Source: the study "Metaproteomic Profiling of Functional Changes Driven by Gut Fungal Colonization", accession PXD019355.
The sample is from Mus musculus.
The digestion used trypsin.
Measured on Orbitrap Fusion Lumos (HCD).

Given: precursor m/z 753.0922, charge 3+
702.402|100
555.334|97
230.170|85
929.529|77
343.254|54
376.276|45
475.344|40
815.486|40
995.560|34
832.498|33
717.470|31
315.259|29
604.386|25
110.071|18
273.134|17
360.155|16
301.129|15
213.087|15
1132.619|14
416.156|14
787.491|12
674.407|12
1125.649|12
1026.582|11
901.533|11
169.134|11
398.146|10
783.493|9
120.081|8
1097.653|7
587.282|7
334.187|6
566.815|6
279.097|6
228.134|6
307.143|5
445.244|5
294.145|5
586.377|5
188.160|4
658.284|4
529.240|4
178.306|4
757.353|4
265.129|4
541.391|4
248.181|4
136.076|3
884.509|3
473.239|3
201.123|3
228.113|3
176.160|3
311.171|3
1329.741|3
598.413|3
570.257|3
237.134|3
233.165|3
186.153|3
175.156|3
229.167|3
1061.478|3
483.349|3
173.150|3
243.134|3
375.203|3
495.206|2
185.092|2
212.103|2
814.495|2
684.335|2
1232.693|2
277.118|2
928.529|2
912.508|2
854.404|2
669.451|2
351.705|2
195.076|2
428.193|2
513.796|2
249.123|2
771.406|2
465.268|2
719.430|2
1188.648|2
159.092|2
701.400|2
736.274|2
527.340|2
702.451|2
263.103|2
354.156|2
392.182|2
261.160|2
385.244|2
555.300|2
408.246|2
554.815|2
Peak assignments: 110.071 [Imm-H] | 120.081 [Imm-F] | 136.076 [Imm-Y] | 185.092 [int. PD-CO] | 212.103 [int. NP] | 213.087 [int. PD] | 228.134 [int. IN] | 230.170 [whole tag] | 233.165 [int. FI-CO] | 237.134 [int. VH] | 243.134 [int. LE] | 261.160 [int. FI] | 263.103 [int. DF] | 273.134 [int. HY-CO] | 279.097 [int. YD] | 301.129 [int. HY] | 311.171 [int. NPV] | 315.259 [a1] | 334.187 [int. PVH] | 343.254 [b1] | 360.155 [int. PDF] | 375.203 [int. FIN] | 376.276 [y1] | 392.182 [int. YDL] | 416.156 [int. HYD] | 473.239 [int. PDFI] | 475.344 [y2] | 527.340 [a3] | 529.240 [int. HYDL] | 555.334 [b3] | 566.815 [y7^2] | 586.377 [y3-H2O] | 587.282 [int. PDFIN] | 604.386 [y3] | 674.407 [a4] | 684.335 [int. PDFINP] | 702.402 [b4] | 717.470 [y4] | 787.491 [a5] | 814.495 [y5-H2O] | 815.486 [b5] | 832.498 [y5] | 901.533 [a6] | 912.508 [b6-NH3] | 929.529 [b6] | 995.560 [y6] | 1026.582 [b7] | 1097.653 [a8] | 1125.649 [b8] | 1132.619 [y7]
Sequence: (tmt)-LPDFINPVHYDLEVK(tmt), almost certain
Modified residues: a TMT 6/10/11-plex tag on the N-terminus and a TMT 6/10/11-plex tag on K15 | Elemental formula: C101[13C]8H167N21[15N]2O28 | Backbone bonds with an ion: 13 of 14 | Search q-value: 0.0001 | From protein: Glutamyl aminopeptidase (Enpep, P16406) | Residues: 85-99 | Species: Mus musculus